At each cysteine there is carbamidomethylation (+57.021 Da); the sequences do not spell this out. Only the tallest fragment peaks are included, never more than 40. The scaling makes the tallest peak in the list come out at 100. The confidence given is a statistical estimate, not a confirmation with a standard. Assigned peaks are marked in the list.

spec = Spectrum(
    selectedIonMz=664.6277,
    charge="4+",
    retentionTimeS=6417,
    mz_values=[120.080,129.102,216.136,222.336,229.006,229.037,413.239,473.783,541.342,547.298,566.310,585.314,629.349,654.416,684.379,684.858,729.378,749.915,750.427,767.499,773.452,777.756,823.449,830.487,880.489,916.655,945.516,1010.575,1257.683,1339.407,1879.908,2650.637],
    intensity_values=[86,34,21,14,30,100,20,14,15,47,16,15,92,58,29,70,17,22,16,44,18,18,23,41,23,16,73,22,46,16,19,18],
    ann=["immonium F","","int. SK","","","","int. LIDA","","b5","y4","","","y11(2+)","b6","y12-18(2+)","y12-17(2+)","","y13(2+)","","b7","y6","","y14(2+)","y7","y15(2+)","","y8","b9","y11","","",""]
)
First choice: KLIDALIENFLQPSKN(deam)GLIWRSV (confidence 99%)
Molecular formula: C123H199N31O34
Monoisotopic mass: 2654.4796 Da
Protein: Glucose 1,6-bisphosphate synthase (PGM2L1, Q6PCE3)
Position in protein: 600-622
Observed mass: 2654.482 Da

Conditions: This one is from Homo sapiens. Conditions of this sample: material: frontal cortex; clinical group: Alzheimer's disease. Proteins were proteolysed with Lys-N. These are HCD spectra acquired on Orbitrap Eclipse.